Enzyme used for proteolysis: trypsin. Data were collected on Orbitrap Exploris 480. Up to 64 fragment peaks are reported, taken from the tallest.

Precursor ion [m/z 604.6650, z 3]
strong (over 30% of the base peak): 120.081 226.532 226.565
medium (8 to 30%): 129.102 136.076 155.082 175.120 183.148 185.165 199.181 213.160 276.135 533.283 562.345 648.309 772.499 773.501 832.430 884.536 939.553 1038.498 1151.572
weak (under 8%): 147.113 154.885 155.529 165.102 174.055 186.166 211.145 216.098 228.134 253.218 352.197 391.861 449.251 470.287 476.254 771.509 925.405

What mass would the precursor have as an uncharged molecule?
Evaluating 3 × (m/z − 1.00728) gives 1810.973 Da.

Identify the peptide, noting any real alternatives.
LVPLTHIINYDGPGFR
Estimated confidence: high

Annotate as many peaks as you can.
175.12 = y1, 476.25 = y4, 533.28 = y5, 648.31 = y6, 925.41 = y8, 1038.50 = y9, 1151.57 = y10, 213.16 = b2, 185.17 = a2, 352.20 = internal LTH, 449.25 = internal PLTH, 120.08 = F immonium, 136.08 = Y immonium, 186.17 = a2 13C

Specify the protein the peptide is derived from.
SAC domain-containing protein (FOMPIDRAFT_1164295, S8E1N2, Fomitopsis schrenkii), residues 594 to 609.

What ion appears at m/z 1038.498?
The ion at m/z 1038.498 is y9, corresponding to the last 9 residues (INYDGPGFR), charge 1+.

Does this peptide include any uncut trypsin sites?
There are none.